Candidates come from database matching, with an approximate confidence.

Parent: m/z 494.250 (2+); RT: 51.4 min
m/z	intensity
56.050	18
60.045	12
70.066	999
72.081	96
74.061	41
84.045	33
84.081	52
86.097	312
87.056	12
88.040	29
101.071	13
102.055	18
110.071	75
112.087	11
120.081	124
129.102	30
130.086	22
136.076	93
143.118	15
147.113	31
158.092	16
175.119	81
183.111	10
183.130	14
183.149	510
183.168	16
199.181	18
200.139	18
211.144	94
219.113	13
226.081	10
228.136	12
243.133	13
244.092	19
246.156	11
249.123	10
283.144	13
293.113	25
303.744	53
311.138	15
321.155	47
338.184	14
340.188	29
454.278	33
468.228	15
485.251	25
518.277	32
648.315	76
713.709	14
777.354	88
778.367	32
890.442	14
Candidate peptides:
#1 PIEYFYR: almost certain, 99%
Modified residues: none | Calculated monoisotopic mass: 986.4862 Da | Matched intensity: 78% | Backbone bonds with an ion: 6 of 6 | Observed mass: 986.485 Da | Stretches of unproven order: none
Labelled peaks:
56.050	18	?
60.045	12	?
70.066	999	imm(P)
72.081	96	?
74.061	41	?
84.045	33	imm(E-H2O)
84.081	52	?
86.097	312	imm(L/I)
87.056	12	?
88.040	29	?
101.071	13	?
102.055	18	imm(E)
110.071	75	?
112.087	11	imm(R-NH3)
120.081	124	imm(F)
129.102	30	?
130.086	22	?
136.076	93	imm(Y)
143.118	15	?
147.113	31	?
158.092	16	y1-NH3
175.119	81	y1
183.111	10	?
183.130	14	?
183.149	510	a2
183.168	16	?
199.181	18	?
200.139	18	?
211.144	94	b2
219.113	13	?
226.081	10	?
228.136	12	?
243.133	13	internal IE
244.092	19	?
246.156	11	?
249.123	10	?
283.144	13	internal YF-CO
293.113	25	internal EY
303.744	53	?
311.138	15	internal YF
321.155	47	y2-NH3
338.184	14	y2
340.188	29	b3
454.278	33	?
468.228	15	y3-NH3
485.251	25	y3
518.277	32	?
648.315	76	y4
713.709	14	?
777.354	88	y5
778.367	32	?
890.442	14	y6

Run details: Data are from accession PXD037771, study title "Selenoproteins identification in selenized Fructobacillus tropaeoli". The sample material stems from Fructobacillus tropaeoli. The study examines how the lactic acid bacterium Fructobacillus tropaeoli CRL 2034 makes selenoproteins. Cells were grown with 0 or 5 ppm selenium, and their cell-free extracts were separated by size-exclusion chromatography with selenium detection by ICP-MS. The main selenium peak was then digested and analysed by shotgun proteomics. Recorded for this sample: strain: CRL 2034; material: cell-free extract; medium: MRSf; time: 24 h growth; extract: size-exclusion chromatography selenium peak fraction, trypsin digest. Peptides were generated by digestion with trypsin. MS instrument: Q Exactive HF | fragmentation: HCD.